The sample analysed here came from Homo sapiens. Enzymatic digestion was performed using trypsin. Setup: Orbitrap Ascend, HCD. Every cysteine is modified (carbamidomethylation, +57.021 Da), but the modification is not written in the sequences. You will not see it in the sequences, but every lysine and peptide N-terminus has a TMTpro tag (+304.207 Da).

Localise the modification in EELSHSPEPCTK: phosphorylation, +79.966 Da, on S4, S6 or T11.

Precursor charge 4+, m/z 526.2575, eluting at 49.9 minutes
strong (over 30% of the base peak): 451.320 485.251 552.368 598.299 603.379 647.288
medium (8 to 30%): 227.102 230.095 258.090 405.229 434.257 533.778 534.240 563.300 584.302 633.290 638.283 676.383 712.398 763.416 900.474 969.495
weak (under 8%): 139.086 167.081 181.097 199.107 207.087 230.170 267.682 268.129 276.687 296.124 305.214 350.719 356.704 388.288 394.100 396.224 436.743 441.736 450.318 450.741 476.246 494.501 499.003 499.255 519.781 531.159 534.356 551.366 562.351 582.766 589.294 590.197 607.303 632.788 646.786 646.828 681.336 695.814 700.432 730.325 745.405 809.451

The site is S6, and the peptide is written EELSHS(ph)PEPCTK. The assignment to S6 agrees with b5++ at 450.741, b4 at 763.416 and b5 at 900.474, while the assignment to S4 does not. The modification must be on S6, not on T11, to fit y4++ at 405.229, y2 at 552.368 and b8++ at 647.288.

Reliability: very high
Assigned peaks: 199.11 internal PE-CO, 227.10 internal PE, 230.10 internal PC-CO, 258.09 internal PC, 267.68 y2-H2O++, 276.69 y2++, 305.21 whole tag, 356.70 y3++, 394.10 internal S(ph)PE, 396.22 y4-H2O++, 405.23 y4++, 434.26 b1, 441.74 b5-H2O++, 450.74 b5++, 451.32 y1, 485.25 b6-H3PO4++, 531.16 internal HS(ph)PE, 533.78 b7-H3PO4++, 534.24 b6++, 534.36 y2-H2O, 552.37 y2, 563.30 b2, 582.77 b7++, 598.30 b8-H3PO4++, 638.28 b8-H2O++, 646.83 b9-H3PO4++, 647.29 b8++, 676.38 b3, 695.81 b9++, 712.40 y3, 745.41 b4-H2O, 763.42 b4, 809.45 y4, 900.47 b5, 969.50 b6-H3PO4